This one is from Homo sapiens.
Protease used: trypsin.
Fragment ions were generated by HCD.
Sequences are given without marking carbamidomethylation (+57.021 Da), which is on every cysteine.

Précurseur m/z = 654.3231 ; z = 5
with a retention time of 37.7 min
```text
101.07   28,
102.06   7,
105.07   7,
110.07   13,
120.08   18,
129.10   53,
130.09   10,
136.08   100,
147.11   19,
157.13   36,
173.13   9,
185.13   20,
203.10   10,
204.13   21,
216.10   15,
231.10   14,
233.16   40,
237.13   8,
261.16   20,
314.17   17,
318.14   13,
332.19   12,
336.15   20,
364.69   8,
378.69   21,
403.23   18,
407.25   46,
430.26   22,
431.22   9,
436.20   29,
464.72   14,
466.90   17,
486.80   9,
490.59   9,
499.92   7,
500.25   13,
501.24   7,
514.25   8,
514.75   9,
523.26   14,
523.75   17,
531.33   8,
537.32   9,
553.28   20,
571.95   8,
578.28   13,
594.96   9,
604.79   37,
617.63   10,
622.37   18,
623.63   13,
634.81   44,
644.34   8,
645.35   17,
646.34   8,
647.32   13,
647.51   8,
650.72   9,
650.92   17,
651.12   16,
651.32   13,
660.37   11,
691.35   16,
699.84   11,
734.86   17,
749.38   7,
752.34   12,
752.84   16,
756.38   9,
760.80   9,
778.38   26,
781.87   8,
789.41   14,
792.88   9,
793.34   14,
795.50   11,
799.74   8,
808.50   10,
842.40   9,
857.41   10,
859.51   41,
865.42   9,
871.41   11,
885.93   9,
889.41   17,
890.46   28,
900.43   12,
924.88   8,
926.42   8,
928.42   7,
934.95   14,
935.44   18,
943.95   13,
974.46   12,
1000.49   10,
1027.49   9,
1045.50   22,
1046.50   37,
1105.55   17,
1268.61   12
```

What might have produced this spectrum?
RLHYGEN[+0.9840]GVQKDVSQSSIYSQTEEKAQGK [secure]

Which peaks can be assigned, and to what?
101.07 Q immonium, 102.06 E immonium, 110.07 H immonium, 129.10 y1-H2O+, 130.09 y1-NH3+, 136.08 Y immonium, 147.11 y1+, 203.10 TE-CO internal, 204.13 y2+, 216.10 SQ internal, 231.10 TE internal, 314.17 b5++, 332.19 y3+, 378.69 b6++, 403.23 y4+, 407.25 b3+, 436.20 b7++, 464.72 b8++, 466.90 b12+++, 499.92 b13+++, 500.25 b13+++ isotope, 501.24 y9-NH3++, 514.25 b9++, 514.75 b9++ isotope, 531.33 y5+, 553.28 y10++, 578.28 b10++, 634.81 y11++, 650.72 parent-H2O^5, 650.92 parent-NH3^5, 651.12 parent-NH3^5 isotope, 651.32 parent-NH3^5 2nd isotope, 660.37 y6+, 691.35 y12++, 699.84 b12++, 734.86 y13++, 749.38 b13++, 756.38 b6+, 778.38 y14++, 789.41 y7+, 799.74 y22+++, 842.40 y15++, 871.41 b7+, 885.93 y16++, 890.46 y8+, 900.43 b16++, 928.42 b8+, 934.95 b17-H2O++, 935.44 b17-NH3++, 943.95 b17++, 1000.49 b18++, 1027.49 b9+, 1105.55 y10+, 1268.61 y11+

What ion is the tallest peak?
The ion at m/z 136.08 is Y immonium, corresponding to the immonium ion of tyrosine.